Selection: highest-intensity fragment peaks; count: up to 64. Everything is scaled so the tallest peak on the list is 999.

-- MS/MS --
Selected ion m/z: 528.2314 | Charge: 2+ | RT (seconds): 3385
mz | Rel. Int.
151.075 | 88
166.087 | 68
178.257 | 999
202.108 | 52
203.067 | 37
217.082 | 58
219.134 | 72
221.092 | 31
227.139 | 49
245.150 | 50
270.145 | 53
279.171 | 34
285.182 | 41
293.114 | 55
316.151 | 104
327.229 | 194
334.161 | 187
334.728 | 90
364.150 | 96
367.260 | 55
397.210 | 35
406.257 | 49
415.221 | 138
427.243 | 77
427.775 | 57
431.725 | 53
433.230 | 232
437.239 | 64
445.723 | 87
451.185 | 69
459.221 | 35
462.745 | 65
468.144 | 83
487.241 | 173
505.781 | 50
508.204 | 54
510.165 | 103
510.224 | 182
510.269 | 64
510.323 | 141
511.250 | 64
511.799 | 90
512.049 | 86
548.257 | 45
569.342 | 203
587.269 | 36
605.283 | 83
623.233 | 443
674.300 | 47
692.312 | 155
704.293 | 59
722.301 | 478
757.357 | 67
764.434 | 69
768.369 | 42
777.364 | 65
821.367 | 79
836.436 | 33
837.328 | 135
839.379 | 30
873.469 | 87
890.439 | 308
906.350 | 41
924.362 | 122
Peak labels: 722.301 -> b7, 623.233 -> b6, 433.230 -> y4, 334.161 -> y3, 692.312 -> y7, 415.221 -> y4-H2O, 837.328 -> b8, 924.362 -> b9, 316.151 -> y3-H2O, 364.150 -> b3, 605.283 -> y6, 821.367 -> y8-H2O, 219.134 -> y2, 451.185 -> b4, 704.293 -> b7-H2O, 217.082 -> b2, 508.204 -> b5, 674.300 -> y7-H2O, 548.257 -> y5, 906.350 -> b9-H2O, 587.269 -> y6-H2O, 839.379 -> y8
Peptide matches:
1) SEFSGDVDSL, probability 0.99
Modifications: none
Molecular formula: C44H66N10O20
Error: +2.6 ppm
Cleavages seen: 8 of 9
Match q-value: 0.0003
Measured neutral mass: 1054.448 Da
Order not shown by the fragments: S1-E2

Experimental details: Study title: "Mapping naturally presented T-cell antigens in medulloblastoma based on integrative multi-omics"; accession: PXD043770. The biological source of the sample is Homo sapiens. Sample details: material: brain tumor tissue; clinical group: medulloblastoma; extract: HLA class I immunoprecipitation (W6/32). The samples were not digested with a protease. These are CID spectra acquired on Orbitrap Fusion Lumos.